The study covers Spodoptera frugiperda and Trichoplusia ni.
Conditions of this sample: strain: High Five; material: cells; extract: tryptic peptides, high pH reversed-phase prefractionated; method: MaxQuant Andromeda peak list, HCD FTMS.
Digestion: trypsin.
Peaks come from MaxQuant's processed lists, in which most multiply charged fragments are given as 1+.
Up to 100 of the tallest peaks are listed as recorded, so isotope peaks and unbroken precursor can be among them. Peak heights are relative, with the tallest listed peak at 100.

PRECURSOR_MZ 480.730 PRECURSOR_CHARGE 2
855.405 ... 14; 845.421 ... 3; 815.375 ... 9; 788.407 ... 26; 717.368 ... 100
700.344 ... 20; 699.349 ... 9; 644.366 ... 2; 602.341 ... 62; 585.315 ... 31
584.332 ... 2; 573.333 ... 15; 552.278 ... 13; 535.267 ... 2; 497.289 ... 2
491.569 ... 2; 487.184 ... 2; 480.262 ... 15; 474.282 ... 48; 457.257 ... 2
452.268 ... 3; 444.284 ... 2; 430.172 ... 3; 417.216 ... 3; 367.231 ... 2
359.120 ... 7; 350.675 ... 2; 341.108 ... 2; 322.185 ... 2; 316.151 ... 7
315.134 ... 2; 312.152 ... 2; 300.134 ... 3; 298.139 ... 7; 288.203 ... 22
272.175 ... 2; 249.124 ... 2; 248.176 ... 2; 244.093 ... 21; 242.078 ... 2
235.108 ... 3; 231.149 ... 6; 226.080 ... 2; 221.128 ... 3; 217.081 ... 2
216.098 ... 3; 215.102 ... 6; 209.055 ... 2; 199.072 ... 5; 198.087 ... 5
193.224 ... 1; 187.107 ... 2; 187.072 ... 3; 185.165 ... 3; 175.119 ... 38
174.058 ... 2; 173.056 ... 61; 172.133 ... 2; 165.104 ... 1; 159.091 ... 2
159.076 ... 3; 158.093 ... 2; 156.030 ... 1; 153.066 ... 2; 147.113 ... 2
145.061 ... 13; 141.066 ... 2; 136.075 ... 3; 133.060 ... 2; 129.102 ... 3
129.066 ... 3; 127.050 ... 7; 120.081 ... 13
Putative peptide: DGADQWIR
Reliability: confident, 99%
Share of listed intensity explained: 71% | Bonds covered: 7 of 7 | Protein's organism: Trichoplusia ni | Observed mass: 959.445 Da | Residues the ladder does not order: none
Fragment assignments:
internal GA	129.07
a2	145.06
y1-17	158.09
internal AD-28	159.08
imm(W)	159.09
b2	173.06
b2 13C	174.06
y1	175.12
internal AD	187.07
a3	216.10
b3-18	226.08
b3	244.09
y2	288.20
b4-18	341.11
y5-17(2+)	350.68
b4	359.12
internal DQW	430.17
y3-17	457.26
y3	474.28
b5	487.18
y4-18	584.33
y4-17	585.32
y4	602.34
y5-17	700.34
y5	717.37
y6	788.41
y7	845.42